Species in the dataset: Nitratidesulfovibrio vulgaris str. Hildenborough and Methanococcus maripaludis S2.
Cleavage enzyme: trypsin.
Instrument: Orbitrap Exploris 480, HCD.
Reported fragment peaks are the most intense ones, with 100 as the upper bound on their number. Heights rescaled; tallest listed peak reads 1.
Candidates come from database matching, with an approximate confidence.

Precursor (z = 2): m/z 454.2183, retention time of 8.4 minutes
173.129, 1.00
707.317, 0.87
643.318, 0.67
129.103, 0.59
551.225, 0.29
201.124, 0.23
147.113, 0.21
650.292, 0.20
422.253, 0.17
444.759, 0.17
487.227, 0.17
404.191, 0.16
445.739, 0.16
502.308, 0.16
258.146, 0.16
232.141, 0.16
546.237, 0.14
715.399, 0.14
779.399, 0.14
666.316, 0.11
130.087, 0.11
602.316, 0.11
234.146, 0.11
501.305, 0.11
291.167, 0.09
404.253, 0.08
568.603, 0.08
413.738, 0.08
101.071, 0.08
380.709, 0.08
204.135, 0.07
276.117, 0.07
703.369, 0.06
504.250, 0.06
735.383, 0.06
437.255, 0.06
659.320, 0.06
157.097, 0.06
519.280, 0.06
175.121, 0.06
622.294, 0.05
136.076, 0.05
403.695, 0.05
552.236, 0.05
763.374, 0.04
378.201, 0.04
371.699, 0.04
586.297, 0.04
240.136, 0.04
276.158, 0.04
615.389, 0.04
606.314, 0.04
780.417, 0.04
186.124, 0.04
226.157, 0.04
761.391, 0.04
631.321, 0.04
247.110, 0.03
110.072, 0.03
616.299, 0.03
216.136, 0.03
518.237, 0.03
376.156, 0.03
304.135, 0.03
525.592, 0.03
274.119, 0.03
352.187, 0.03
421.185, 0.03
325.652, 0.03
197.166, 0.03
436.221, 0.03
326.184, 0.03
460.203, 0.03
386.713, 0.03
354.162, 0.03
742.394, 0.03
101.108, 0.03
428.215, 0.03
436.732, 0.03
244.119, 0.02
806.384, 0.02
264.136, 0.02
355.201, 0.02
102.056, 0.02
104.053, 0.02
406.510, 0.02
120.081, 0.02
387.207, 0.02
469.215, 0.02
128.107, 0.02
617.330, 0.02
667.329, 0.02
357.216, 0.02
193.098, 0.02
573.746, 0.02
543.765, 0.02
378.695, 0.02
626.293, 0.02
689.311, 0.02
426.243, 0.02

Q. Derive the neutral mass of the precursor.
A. Computed: 906.422 Da. Method: (m/z − 1.00728) × 2.

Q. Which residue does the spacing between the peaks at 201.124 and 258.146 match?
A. The spacing comes out at 57.022. That corresponds to glycine (G), residue mass 57.021.

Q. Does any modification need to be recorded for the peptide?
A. Yes. On the peptide: oxidation on M5.

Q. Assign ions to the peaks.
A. 104.053 is Imm-M | 173.129 is a2 | 175.121 is y1 | 201.124 is b2 | 232.141 is y2 | 240.136 is b3-H2O | 244.119 is y5-CH4SO^2 | 258.146 is b3 | 276.117 is y5^2 | 304.135 is GVM[+15.9949] internal | 325.652 is y6^2 | 354.162 is y7^2 | 357.216 is b4 | 371.699 is y8-CH4SO^2 | 403.695 is y8^2 | 404.191 is y4 | 487.227 is y5-CH4SO | 504.250 is b5 | 551.225 is y5 | 586.297 is y6-CH4SO | 643.318 is y7-CH4SO | 650.292 is y6 | 689.311 is y7-H2O | 707.317 is y7 | 806.384 is y8

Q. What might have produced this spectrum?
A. TVGVM[+15.9949]GDGR
Chance of being right: 90%

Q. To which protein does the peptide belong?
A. GMP synthase [glutamine-hydrolyzing] (guaA, Q72D86, Nitratidesulfovibrio vulgaris), residues 446 to 454.